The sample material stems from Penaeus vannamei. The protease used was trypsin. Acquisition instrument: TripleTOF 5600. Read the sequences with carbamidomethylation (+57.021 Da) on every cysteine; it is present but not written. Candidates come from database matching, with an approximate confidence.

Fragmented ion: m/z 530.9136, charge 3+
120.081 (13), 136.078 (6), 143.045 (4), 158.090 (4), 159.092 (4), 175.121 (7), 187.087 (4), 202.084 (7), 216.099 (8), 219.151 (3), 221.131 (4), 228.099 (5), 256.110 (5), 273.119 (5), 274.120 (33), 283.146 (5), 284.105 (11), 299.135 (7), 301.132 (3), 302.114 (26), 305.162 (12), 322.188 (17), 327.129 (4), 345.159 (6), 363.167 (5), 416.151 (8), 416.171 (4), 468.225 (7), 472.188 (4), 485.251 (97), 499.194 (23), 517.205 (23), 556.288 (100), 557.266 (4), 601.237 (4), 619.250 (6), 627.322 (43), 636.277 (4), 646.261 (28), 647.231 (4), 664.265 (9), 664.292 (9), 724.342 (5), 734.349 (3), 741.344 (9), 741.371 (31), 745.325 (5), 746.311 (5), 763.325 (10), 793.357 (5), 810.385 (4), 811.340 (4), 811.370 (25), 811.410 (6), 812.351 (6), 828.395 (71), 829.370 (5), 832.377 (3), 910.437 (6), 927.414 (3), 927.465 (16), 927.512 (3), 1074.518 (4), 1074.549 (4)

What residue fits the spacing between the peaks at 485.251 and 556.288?
The gap is 71.037, which matches alanine (A), residue mass 71.037.

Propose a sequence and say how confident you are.
DWNTFVSNAAYFR 99%

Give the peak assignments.
mz,ion
556.288,y(4)
485.251,y(3)
828.395,y(7)
627.322,y(5)
274.120,a(2)
741.371,y(6)
646.261,b(5)-H2O
302.114,b(2)
811.370,y(7)-NH3
499.194,b(4)-H2O
517.205,b(4)
322.188,y(2)
927.465,y(8)
120.081,immonium F
305.162,y(2)-NH3
284.105,b(2)-H2O
763.325,b(6)
664.265,b(5)
216.099,int(NT)
416.151,b(3)
175.121,y(1)
202.084,int(SN)
468.225,y(3)-NH3
136.078,immonium Y
345.159,int(NTF-H2O)
910.437,y(8)-NH3
363.167,int(NTF)
273.119,int(SNA)
745.325,b(6)-H2O
724.342,y(6)-NH3
746.311,b(6)-NH3
636.277,a(5)
158.090,y(1)-NH3
647.231,b(5)-NH3
810.385,y(7)-H2O
159.092,immonium W
1074.549,y(9)
301.132,int(WN)
832.377,b(7)-H2O

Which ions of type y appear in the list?
y1, y2, y3, y4, y5, y6, y7, y8 and y9.

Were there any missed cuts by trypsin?
Missed cleavages: none.